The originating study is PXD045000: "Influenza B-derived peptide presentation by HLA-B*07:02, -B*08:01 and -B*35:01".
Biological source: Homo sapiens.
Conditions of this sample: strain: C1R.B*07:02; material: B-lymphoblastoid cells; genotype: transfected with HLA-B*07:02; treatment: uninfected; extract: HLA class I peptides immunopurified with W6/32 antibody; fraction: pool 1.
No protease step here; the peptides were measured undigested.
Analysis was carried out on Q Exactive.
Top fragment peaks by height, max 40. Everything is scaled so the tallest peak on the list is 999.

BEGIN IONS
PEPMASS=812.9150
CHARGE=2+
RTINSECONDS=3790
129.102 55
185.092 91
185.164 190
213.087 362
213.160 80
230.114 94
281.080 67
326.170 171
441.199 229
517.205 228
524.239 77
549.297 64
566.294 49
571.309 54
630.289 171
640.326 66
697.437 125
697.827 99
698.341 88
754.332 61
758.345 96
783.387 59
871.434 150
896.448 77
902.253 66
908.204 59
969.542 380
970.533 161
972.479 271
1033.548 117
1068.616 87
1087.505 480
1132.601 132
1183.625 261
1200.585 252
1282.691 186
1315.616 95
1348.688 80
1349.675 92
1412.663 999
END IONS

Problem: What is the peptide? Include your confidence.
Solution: {"VLPDIDTLQIHVM(+15.99)D": "near certain, 99%"}

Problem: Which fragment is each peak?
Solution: {"y2": 281.080, "y4": 517.205, "y5": 630.289, "y6": 758.345, "y7": 871.434, "y8": 972.479, "y9": 1087.505, "y10": 1200.585, "y11": 1315.616, "y12": 1412.663, "b2": 213.160, "y5-CH4SO": 566.294, "y12-H2O 2+": 697.827, "a2": 185.164, "int. PD-CO": 185.092, "int. PD": 213.087, "int. LPD": 326.170, "int. PDID": 441.199}

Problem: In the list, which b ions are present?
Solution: b2.